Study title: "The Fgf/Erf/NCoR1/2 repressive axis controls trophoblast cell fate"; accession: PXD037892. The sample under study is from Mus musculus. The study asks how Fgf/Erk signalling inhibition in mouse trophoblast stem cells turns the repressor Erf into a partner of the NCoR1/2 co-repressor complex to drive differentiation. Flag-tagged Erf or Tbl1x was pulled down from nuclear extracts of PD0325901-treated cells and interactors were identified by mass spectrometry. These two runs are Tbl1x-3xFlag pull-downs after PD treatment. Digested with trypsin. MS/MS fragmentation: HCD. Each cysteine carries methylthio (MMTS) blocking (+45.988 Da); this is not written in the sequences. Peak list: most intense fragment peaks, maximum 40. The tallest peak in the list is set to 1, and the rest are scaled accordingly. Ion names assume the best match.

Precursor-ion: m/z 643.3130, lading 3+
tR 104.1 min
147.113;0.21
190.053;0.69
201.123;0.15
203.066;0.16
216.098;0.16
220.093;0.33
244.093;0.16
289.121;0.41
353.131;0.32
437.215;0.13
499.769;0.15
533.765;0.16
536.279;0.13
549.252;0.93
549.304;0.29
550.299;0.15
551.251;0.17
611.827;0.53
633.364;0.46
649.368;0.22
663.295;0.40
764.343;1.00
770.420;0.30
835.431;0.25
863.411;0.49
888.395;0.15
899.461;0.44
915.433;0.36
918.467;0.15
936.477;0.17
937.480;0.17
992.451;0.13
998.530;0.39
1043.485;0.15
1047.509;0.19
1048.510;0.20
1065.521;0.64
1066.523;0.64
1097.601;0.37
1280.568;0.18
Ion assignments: 147.113 [y_1], 353.131 [y_3], 549.252 [y_5], 663.295 [y_6], 764.343 [y_7], 863.411 [y_8], 992.451 [y_9], 536.279 [b_5], 649.368 [b_6], 835.431 [b_8], 936.477 [b_9], 1065.521 [b_10], 918.467 [b_9-H2O], 1047.509 [b_10-H2O], 201.123 [VT internal], 216.098 [TN internal], 437.215 [GIEH internal], 937.480 [b_9 isotope], 1048.510 [b_10-H2O isotope], 1066.523 [b_10 isotope]
Proposed peptides:
1) VGIEHIGETEVTNPVGCK 99%
Modified residues: only the fixed ones
Theoretical neutral mass: 1926.9179 Da
Error: -0.4 ppm
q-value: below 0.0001
Source protein: E3 SUMO-protein ligase RanBP2 (Ranbp2, Q9ERU9)
Protein's organism: Mus musculus
Order taken from the database: V1-H5, G7-E8, P14-V15, G16-C17